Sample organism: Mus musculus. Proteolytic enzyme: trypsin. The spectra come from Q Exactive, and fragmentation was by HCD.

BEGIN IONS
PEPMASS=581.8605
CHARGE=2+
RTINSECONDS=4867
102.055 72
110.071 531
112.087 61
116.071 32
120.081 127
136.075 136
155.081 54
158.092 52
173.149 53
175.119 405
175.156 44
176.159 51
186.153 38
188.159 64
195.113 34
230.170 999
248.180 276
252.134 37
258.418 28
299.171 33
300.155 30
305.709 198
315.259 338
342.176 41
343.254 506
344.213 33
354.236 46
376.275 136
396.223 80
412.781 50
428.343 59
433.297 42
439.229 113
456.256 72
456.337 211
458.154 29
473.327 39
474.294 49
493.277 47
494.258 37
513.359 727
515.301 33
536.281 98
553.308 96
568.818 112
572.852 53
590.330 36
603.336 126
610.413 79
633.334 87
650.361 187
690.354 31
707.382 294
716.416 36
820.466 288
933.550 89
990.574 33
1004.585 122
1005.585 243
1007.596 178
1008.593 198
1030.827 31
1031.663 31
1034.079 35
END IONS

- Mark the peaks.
  R-NH3 immonium = 112.087, internal GP = 155.081, y1-NH3 = 158.092, y1 = 175.119, internal PP = 195.113, whole tag = 230.170, internal GPP = 252.134, a1 = 315.259, y3-NH3 = 342.176, b1 = 343.254, a2 = 428.343, y4-NH3 = 439.229, y4 = 456.256, b2 = 456.337, b3 = 513.359, y5-NH3 = 536.281, y5 = 553.308, p-H2O^2+ = 572.852, b4 = 610.413, y6-NH3 = 633.334, y6 = 650.361, y7-NH3 = 690.354, y7 = 707.382, y8 = 820.466

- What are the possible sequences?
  {"[TMT6plex]-LLGPPPPSR": 0.99}

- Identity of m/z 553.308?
  The m/z 553.308 peak is y5, meaning the last 5 residues (PPPSR), charge 1+.

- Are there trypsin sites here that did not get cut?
  It has none.

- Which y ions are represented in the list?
  y1, y4, y5, y6, y7 and y8.